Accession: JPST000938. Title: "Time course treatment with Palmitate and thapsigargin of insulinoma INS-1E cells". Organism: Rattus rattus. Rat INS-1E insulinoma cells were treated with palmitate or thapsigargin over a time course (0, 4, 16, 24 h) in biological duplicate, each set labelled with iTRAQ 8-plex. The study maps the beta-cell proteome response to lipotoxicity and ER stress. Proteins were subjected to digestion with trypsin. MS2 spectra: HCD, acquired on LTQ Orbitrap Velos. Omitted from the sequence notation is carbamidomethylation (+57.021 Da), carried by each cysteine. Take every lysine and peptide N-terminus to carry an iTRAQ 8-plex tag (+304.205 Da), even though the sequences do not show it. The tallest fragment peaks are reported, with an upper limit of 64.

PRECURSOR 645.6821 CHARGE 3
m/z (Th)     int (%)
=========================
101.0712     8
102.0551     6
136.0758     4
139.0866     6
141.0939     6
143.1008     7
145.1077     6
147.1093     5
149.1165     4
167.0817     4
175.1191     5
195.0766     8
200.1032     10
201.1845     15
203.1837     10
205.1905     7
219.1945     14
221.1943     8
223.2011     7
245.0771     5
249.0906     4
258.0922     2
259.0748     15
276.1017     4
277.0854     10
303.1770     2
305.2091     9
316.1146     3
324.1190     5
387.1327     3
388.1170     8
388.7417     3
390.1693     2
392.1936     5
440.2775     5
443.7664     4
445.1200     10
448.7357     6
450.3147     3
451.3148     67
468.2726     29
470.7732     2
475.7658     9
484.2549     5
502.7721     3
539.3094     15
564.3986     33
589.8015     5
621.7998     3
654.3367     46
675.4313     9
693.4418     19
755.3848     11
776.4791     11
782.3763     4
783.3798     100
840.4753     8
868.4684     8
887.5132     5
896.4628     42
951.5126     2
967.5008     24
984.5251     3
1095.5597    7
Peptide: YADELAQM(ox)ELK
Posterior probability: 99%
PTMs: oxidation on M8; Elemental formula: C71[13C]14H139N19[15N]2O27S; Explained intensity: 73%; Backbone bonds with an ion: 10 of 10; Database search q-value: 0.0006; Observed mass: 1934.024 Da; Order not shown by the fragments: none
Identified fragments:
y1 451.3148
y2 564.3986
y3 693.4418
y4 840.4753
b1 468.2726
b2 539.3094
b3 654.3367
b4 783.3798
b5 896.4628
b6 967.5008
b7 1095.5597
y3-H2O 675.4313
y4-CH4SO 776.4791
y5-NH3 951.5126
y5-H2O^2+ 475.7658
a1 440.2775
a4 755.3848
a5 868.4684
int(AQ) 200.1032
int(DE) 245.0771
int(M(ox)E-CO) 249.0906
int(M(ox)E-H2O) 259.0748
int(QM(ox)) 276.1017
int(M(ox)E) 277.0854
int(ADE) 316.1146
int(M(ox)EL) 390.1693
immonium Q 101.0712
immonium E 102.0551
immonium Y 136.0758
whole tag 305.2091